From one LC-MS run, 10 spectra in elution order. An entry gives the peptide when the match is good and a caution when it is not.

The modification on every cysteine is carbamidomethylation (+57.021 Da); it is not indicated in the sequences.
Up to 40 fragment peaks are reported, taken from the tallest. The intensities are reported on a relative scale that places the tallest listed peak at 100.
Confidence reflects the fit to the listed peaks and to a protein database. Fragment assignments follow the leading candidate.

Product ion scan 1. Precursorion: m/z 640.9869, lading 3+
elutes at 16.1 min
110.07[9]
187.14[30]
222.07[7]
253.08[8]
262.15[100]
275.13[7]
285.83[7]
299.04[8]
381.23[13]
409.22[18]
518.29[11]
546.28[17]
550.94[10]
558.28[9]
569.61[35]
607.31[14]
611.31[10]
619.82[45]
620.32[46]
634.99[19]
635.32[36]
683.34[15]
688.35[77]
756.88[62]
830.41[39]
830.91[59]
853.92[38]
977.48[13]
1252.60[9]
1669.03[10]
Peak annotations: 262.15 (y2 +SR) | 619.82 (y10^2) | 688.35 (y11^2 +H) | 756.88 (y12^2 +H) | 853.92 (y14^2 +GH) | 569.61 (y14^3) | 607.31 (y15^3 +L) | 409.22 (b4) | 546.28 (b5 +H) | 683.34 (b6 +H) | 830.41 (b14^2) | 187.14 (a2) | 381.23 (a4) | 518.29 (a5) | 634.99 (precursor-18^3) | 635.32 (precursor-17^3) | 275.13 (internal-HH) | 110.07 (imm(H)) | 620.32 (y10^2+i) | 830.91 (b14^2+i)
Call: TLGHHHPIRTEQHDSR
Probability correct: 90%
Not ruled out: -
Theoretical neutral mass: 1919.9463 Da
Mass error: -3.9 ppm
Explained intensity: 89%
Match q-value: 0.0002
Protein match: Semaphorin-3A (SEMA3A, Q14563)
Species: Homo sapiens

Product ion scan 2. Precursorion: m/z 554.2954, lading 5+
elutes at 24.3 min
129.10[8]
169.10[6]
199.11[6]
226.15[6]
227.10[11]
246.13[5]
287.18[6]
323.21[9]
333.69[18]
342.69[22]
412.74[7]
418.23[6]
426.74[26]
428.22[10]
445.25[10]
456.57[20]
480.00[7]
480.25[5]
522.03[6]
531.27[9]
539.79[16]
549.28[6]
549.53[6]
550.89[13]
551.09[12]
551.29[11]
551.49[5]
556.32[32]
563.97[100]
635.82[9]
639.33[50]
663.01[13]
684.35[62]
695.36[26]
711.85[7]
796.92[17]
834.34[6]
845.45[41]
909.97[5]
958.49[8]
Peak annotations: 635.82 (y11^2) | 684.35 (y12^2 +P) | 456.57 (y12^3) | 796.92 (y14^2 +PK) | 845.45 (y15^2 +P) | 563.97 (y15^3) | 909.97 (y16^2 +E) | 958.49 (y17^2 +P) | 639.33 (y17^3) | 663.01 (y18^3 +A) | 695.36 (y19^3 +P) | 428.22 (b4) | 556.32 (b5 +K) | 342.69 (b6^2 +Q) | 426.74 (b8^2 +PA) | 539.79 (b10^2 +PE) | 333.69 (b6-18^2) | 418.23 (b8-17^2) | 531.27 (b10-17^2) | 550.89 (precursor-17^5) | 169.10 (internal-PA) | 199.11 (internal-PE-28) | 226.15 (internal-PK) | 227.10 (internal-PE) | 323.21 (internal-PPK) | 551.09 (precursor-17^5+i) | 551.29 (precursor-17^5+2i) | 551.49 (precursor-17^5+3i)
Call: AREAKQPAPEPPKPYSLVRESSSSR
Probability correct: 90%
Not ruled out: -
Theoretical neutral mass: 2766.4413 Da
Mass error: -0.2 ppm
Explained intensity: 88%
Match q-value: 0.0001
Protein match: Serine/arginine repetitive matrix protein 2 (SRRM2, Q9UQ35)
Species: Homo sapiens

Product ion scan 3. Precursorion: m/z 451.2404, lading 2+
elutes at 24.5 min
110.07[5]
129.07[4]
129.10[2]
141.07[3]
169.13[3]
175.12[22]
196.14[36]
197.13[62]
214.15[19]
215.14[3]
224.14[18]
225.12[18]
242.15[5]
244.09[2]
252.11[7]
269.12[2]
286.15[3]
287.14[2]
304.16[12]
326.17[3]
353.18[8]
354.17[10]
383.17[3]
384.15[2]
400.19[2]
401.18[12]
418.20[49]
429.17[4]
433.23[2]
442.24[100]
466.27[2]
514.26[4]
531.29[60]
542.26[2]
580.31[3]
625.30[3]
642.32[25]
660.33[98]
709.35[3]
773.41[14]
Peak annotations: 175.12 (y1 +R) | 304.16 (y2 +E) | 418.20 (y3 +N) | 531.29 (y4 +L) | 660.33 (y5 +E) | 773.41 (y6 +L) | 242.15 (b2 +QL) | 286.15 (y2-18) | 287.14 (y2-17) | 400.19 (y3-18) | 401.18 (y3-17) | 514.26 (y4-17) | 642.32 (y5-18) | 224.14 (b2-18) | 225.12 (b2-17) | 353.18 (b3-18) | 354.17 (b3-17) | 466.27 (b4-18) | 580.31 (b5-18) | 709.35 (b6-18) | 214.15 (a2) | 442.24 (precursor-18^2) | 244.09 (internal-NE)
Call: QLELNER
Probability correct: 99%
Not ruled out: -
Theoretical neutral mass: 900.4665 Da
Mass error: -0.3 ppm
Explained intensity: 77%
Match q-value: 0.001
Protein match: Vascular endothelial growth factor A, long form (VEGFA, P15692)
Species: Homo sapiens

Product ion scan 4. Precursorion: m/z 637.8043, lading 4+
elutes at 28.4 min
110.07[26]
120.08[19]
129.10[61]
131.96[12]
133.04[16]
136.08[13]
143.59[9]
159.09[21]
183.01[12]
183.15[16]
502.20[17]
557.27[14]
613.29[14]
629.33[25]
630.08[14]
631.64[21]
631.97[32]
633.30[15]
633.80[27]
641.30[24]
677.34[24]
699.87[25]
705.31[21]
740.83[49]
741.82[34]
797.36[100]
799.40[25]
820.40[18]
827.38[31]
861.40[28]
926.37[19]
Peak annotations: 705.31 (y11^2) | 740.83 (y12^2 +A) | 797.36 (y13^2 +L) | 861.40 (y14^2 +K) | 641.30 (b9) | 827.38 (b10 +W) | 633.30 (precursor-18^4) | 133.04 (imm(C(cam))) | 159.09 (imm(W))
Call: RGGAGAGGGWKLAEEESCREDVTR
Probability correct: 60%
Not ruled out: -

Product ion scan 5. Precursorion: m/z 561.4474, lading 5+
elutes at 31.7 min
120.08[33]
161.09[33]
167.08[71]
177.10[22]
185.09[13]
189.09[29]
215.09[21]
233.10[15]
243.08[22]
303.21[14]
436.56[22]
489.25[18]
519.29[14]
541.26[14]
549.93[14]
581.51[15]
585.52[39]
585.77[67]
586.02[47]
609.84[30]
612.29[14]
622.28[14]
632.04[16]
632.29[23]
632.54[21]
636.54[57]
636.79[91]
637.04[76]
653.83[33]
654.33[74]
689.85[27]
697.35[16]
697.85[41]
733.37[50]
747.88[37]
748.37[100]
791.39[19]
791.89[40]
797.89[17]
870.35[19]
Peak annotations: 303.21 (y2 +KR) | 519.29 (y4 +SE) | 609.84 (y9^2) | 689.85 (y10^2 +C) | 733.37 (y11^2 +S) | 489.25 (y11^3) | 797.89 (y12^2 +E) | 243.08 (b2-18) | 233.10 (a2) | 120.08 (imm(F))
Call: EMGFGHYEEEESCWEKQKSEKR
Probability correct: 90%
Not ruled out: -
Theoretical neutral mass: 2802.2014 Da
Mass error: -0.3 ppm
Explained intensity: 18%
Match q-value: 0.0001
Protein match: Peptidyl-prolyl cis-trans isomerase-like 4 (PPIL4, Q8WUA2)
Species: Homo sapiens

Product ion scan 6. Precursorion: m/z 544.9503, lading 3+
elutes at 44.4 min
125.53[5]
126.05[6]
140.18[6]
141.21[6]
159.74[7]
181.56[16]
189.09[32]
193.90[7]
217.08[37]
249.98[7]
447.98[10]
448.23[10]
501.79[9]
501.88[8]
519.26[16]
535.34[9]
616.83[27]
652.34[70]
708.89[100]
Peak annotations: 448.23 (y3 +WSR) | 519.26 (y4 +A) | 616.83 (y10^2) | 652.34 (y11^2 +A) | 708.89 (y12^2 +I) | 217.08 (b2 +SE) | 189.09 (a2)
Call: SEIATERDLVAWSR
Probability correct: 90%
Not ruled out: -
Theoretical neutral mass: 1631.8267 Da
Mass error: +1.4 ppm
Explained intensity: 75%
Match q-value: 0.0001
Protein match: PH-interacting protein (PHIP, Q8WWQ0)
Species: Homo sapiens

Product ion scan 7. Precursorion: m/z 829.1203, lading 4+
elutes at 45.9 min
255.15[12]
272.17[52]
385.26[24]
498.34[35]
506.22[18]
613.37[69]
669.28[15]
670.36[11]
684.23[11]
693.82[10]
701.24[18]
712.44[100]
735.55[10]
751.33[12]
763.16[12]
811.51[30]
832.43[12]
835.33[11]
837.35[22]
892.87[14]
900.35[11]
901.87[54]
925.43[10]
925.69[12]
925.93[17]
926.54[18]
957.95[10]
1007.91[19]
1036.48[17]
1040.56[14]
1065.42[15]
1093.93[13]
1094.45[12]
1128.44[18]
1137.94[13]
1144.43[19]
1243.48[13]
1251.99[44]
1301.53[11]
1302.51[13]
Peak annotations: 272.17 (y2 +PR) | 385.26 (y3 +L) | 498.34 (y4 +L) | 613.37 (y5 +D) | 712.44 (y6 +V) | 811.51 (y7 +V) | 926.54 (y8 +D) | 1040.56 (y9 +N) | 693.82 (b14^2) | 751.33 (b15^2 +D) | 837.35 (b17^2 +GD) | 901.87 (b18^2 +E) | 1007.91 (b20^2 +PD) | 1065.42 (b21^2 +D) | 1093.93 (b22^2 +G) | 1251.99 (b25^2 +SND) | 1301.53 (b26^2 +V) | 255.15 (y2-17) | 892.87 (b18-18^2) | 1128.44 (b23-18^2) | 1243.48 (b25-17^2)
Call: GISKHSTSGTDEGEDGDEPDDGSNDVVDLLPR
Probability correct: 90%
Not ruled out: -
Theoretical neutral mass: 3312.4502 Da
Mass error: +0.6 ppm
Explained intensity: 70%
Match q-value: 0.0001
Protein match: Cytoskeleton-associated protein 5 (CKAP5, Q14008)
Species: Homo sapiens

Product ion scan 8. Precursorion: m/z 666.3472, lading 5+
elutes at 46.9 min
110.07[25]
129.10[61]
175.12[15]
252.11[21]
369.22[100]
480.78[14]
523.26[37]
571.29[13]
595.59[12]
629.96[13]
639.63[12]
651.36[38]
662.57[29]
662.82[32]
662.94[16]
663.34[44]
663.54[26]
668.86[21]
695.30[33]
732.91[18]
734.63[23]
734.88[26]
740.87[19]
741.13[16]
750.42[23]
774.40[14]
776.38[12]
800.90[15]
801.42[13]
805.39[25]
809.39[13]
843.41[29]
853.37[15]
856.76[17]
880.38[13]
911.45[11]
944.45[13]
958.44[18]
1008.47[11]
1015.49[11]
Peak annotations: 175.12 (y1 +R) | 369.22 (y3 +PP) | 571.29 (y5 +SD) | 809.39 (y7 +TH) | 740.87 (b12-17^2) | 662.94 (precursor-17^5) | 110.07 (imm(H))
Call: KTYPTVKICNYEGPAKIEVDLVTHSDPPR
Probability correct: 60%
Not ruled out: -

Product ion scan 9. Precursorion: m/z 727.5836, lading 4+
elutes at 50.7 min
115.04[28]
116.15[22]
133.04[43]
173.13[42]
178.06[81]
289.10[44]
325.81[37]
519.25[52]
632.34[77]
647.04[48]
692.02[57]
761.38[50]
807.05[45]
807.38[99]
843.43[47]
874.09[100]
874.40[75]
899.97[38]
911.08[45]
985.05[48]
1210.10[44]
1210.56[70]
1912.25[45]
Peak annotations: 519.25 (y4) | 632.34 (y5 +I) | 761.38 (y6 +E) | 807.05 (y19^3) | 289.10 (b2 +CQ) | 133.04 (a1) | 807.38 (y19^3+i)
Call: CQSLTEDLEFRKSMYEEEINETR
Probability correct: 60%
Not ruled out: -

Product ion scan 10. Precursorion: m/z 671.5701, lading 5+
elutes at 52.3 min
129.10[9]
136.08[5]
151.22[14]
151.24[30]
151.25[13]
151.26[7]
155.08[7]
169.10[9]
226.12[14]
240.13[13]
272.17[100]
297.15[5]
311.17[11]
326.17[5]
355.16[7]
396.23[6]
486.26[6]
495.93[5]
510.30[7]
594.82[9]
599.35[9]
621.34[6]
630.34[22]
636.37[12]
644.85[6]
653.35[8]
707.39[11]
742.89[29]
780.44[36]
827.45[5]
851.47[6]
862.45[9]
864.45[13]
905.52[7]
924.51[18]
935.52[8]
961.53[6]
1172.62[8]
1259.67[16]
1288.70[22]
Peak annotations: 272.17 (y2 +PR) | 486.26 (y4 +VD) | 599.35 (y5 +L) | 827.45 (y7 +EV) | 924.51 (y8 +P) | 780.44 (y14^2) | 851.47 (y16^2 +AA) | 935.52 (y18^2 +PA) | 169.10 (b2 +AP) | 240.13 (b3 +A) | 355.16 (b4 +D) | 864.45 (b10) | 594.82 (b14^2) | 1259.67 (b15 +A) | 630.34 (b15^2) | 742.89 (b18^2 +PGA) | 862.45 (b21^2 +PAA) | 510.30 (y9-18^2) | 621.34 (b15-18^2) | 155.08 (internal-PG) | 226.12 (internal-APG) | 297.15 (internal-AAPG) | 311.17 (internal-GVPG) | 326.17 (internal-PEV) | 396.23 (internal-PGVAA) | 636.37 (internal-PPAKEI) | 653.35 (internal-PEVLVD)
Call: APADPGKAGVPGVAAPGAPAAAPPAKEIPEVLVDPR
Probability correct: 90%
Not ruled out: -
Theoretical neutral mass: 3352.8143 Da
Mass error: -0.1 ppm
Explained intensity: 73%
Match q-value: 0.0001
Protein match: Serine/threonine-protein kinase PLK1 (PLK1, P53350)
Species: Homo sapiens

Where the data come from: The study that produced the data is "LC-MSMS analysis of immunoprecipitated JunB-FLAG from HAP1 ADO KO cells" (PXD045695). Sample origin: Homo sapiens. The study asks whether N-terminal cysteine proteins are acetylated by NatA or oxidised by the oxygen-sensing enzyme ADO. Here, FLAG-tagged JunB was immunoprecipitated from ADO knockout HAP1 cells treated with control siRNA or siRNA against NAA10 or NAA20, with two biological replicates each. The JunB N-terminal acetylation status was then determined by LC-MS/MS. Cleaved with trypsin. The mass spectrometer used was Orbitrap Eclipse, with HCD as the fragmentation method.